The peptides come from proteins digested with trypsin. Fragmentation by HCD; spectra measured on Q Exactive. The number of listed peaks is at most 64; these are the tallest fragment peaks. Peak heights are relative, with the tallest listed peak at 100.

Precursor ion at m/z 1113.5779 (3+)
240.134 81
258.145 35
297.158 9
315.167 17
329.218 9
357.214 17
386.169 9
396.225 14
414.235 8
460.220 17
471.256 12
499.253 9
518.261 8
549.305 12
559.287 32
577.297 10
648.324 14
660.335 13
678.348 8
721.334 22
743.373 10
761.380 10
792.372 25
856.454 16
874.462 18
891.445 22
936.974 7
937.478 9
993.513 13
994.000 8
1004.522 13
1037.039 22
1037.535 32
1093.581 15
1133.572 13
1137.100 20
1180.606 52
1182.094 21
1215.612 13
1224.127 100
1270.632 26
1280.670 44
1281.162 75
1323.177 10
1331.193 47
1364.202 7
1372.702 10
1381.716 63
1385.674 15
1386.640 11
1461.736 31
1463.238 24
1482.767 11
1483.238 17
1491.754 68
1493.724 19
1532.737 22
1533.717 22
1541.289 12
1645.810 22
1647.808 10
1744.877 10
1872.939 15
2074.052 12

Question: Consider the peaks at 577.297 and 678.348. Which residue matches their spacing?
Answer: The gap equals 101.051 and corresponds to threonine (T), which has a residue mass of 101.048.

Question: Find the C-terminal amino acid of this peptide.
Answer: Arginine, R.

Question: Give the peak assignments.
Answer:
240.134	b3-H2O
258.145	b3
329.218	a4
357.214	b4
396.225	b5-H2O
414.235	b5
549.305	a6
559.287	b6-H2O
577.297	b6
660.335	b7-H2O
678.348	b7
721.334	y7
761.380	b8-H2O
792.372	y8
874.462	b9-H2O
891.445	y9
936.974	y17++
937.478	y17++ M+1
993.513	y18++
1004.522	y10
1037.039	y19++
1037.535	y19++ M+1
1093.581	y20++
1133.572	y11
1137.100	y21++
1180.606	y22++
1224.127	y23++
1270.632	y12
1280.670	y24++
1281.162	y24++ M+1
1331.193	y25++
1372.702	y26-H2O++
1381.716	y26++
1385.674	y13
1463.238	y27++
1482.767	y28-H2O++
1483.238	y28-NH3++
1491.754	y28++
1532.737	y14
1541.289	y29++
1645.810	y15
1744.877	y16
1872.939	y17

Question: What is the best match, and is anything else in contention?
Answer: GTVVGYTTLSSSLSIQVLFDHEIVAGNNFGGR, probability 0.99

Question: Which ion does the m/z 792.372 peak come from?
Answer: At m/z 792.372: y8, corresponding to the last 8 residues (AGNNFGGR), charge 1+.